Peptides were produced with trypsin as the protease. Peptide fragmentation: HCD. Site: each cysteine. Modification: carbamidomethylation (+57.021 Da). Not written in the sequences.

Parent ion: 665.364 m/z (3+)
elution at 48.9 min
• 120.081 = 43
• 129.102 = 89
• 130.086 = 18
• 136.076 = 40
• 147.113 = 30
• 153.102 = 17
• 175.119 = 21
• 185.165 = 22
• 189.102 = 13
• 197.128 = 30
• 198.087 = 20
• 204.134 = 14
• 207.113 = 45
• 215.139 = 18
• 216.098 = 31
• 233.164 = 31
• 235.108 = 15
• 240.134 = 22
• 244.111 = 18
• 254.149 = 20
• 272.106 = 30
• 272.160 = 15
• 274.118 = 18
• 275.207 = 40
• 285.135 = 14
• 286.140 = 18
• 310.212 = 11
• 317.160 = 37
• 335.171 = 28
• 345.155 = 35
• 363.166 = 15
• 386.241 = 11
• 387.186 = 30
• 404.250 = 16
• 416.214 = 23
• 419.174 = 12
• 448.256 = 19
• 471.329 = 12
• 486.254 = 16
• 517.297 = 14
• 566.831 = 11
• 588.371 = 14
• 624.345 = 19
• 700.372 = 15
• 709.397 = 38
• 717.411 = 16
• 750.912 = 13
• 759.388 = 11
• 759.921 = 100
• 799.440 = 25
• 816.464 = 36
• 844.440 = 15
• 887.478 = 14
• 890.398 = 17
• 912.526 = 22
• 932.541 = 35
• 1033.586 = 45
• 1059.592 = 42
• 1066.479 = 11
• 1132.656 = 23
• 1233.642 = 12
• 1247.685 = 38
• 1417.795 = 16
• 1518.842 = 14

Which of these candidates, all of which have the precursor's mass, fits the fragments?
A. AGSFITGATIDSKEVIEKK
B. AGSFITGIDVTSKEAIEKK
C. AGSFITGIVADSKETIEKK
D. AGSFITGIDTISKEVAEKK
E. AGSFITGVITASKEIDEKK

B, namely AGSFITGIDVTSKEAIEKK. Matched b and y fragment ions: 10 for A, 19 for B, 12 for C, 14 for D and 10 for E.

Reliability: almost certain, 99%
Labelled peaks:
* 759.921 = y14++
* 129.102 = y1-H2O
* 1033.586 = y9
* 207.113 = int SF-CO
* 120.081 = immonium F
* 275.207 = y2
* 1247.685 = y11
* 709.397 = y13++
* 816.464 = y15++
* 932.541 = y8
* 345.155 = b4-H2O
* 216.098 = b3
* 147.113 = y1
* 197.128 = int IT-H2O
* 387.186 = int TGID
* 335.171 = a4
* 416.214 = int SKEA
* 1132.656 = y10
* 198.087 = b3-H2O
* 254.149 = int ITG-H2O
* 624.345 = y11++
* 215.139 = int IT
* 130.086 = y1-NH3
* 286.140 = int GID
* 1417.795 = y13
* 404.250 = y3
* 717.411 = y6
* 235.108 = int SF
* 272.160 = int ITG
* 363.166 = b4
* 517.297 = y9++
* 588.371 = y5
* 1518.842 = y14
* 750.912 = y14-H2O++
* 386.241 = y3-H2O
* 566.831 = y10++